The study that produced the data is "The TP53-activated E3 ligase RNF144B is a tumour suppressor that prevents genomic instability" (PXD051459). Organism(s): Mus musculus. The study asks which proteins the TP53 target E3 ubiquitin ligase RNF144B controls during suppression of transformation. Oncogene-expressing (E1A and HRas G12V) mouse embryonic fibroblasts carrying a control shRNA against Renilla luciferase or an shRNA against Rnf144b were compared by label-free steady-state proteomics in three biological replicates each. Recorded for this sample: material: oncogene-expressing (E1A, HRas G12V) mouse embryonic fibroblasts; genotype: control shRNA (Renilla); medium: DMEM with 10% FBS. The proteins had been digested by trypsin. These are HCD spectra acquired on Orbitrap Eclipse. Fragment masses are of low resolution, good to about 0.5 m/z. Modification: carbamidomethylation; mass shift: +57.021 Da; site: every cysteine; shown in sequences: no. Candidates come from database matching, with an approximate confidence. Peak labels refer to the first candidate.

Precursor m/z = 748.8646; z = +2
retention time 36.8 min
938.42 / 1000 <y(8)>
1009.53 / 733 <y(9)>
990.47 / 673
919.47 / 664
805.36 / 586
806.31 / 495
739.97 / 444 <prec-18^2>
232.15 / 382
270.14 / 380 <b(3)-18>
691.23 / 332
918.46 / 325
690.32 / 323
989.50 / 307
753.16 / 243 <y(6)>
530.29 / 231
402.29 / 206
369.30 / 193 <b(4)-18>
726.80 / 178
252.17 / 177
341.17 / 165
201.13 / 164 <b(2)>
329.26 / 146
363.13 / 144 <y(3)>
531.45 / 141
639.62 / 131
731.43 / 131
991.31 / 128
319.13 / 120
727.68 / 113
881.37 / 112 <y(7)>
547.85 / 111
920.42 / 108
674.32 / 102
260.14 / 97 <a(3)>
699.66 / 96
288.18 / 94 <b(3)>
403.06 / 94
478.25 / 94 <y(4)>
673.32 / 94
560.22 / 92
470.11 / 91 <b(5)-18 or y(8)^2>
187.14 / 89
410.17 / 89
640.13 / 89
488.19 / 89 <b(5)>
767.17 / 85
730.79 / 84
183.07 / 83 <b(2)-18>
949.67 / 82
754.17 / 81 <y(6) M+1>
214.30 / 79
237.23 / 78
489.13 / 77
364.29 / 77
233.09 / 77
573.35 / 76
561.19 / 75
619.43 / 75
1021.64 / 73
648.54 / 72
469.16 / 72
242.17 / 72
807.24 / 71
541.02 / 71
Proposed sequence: LSSVTAGQFQDSEK (99%)
Modified residues: none; Precursor mass error: -0.5 ppm; Protein match: tRNA (32-2'-O)-methyltransferase regulator THADA (Thada, A8C756); Residues: 804-817; Organism: Mus musculus; Observed mass: 1495.715 Da; Residues the ladder does not order: L1-S2, V4-T5, F9-Q10, S12-K14